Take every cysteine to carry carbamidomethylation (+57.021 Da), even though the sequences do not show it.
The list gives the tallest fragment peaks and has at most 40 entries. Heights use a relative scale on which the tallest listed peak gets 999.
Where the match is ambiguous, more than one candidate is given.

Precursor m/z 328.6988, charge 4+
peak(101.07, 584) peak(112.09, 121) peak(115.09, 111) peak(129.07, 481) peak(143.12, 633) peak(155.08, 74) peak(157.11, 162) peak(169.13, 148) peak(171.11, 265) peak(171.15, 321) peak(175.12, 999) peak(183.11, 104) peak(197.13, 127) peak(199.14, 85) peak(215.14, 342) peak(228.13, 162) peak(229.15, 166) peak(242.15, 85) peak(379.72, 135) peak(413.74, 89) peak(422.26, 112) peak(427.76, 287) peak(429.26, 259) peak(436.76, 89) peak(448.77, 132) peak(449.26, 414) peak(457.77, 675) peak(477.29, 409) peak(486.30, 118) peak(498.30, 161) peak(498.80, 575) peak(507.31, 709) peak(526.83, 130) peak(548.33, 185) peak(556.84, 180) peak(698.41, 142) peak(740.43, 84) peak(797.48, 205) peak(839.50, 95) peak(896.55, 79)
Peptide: AGAVVAAVRWRR [confident]
Calculated monoisotopic mass: 1310.7684 Da; Mass error: -1.7 ppm; Neutral mass: 1310.766 Da
Peak annotations: a2 101.07, imm(R-NH3) 112.09, b2 129.07, internal AV-CO 143.12, y1-H2O 157.11, internal AV 171.11, internal VV-CO 171.15, y1 175.12, internal VV 199.14, internal GAV 228.13, internal VAA 242.15, y6-NH3 2+ 413.74, y6 2+ 422.26, y7-NH3 2+ 449.26, y7 2+ 457.77, y8-NH3 2+ 498.80, y8 2+ 507.31, y9-NH3 2+ 548.33, y9 2+ 556.84

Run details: The sample derives from Homo sapiens. Recorded for this sample: strain: EBV-transformed B-lymphoblastoid cell line; material: cells; medium: RPMI with 10% fetal calf serum; extract: HLA-DQ bound peptides, anti-DQ affinity purification and acid elution; method: nano-LC C18, Q Exactive data-dependent acquisition, positive mode. The data were collected using HCD fragmentation.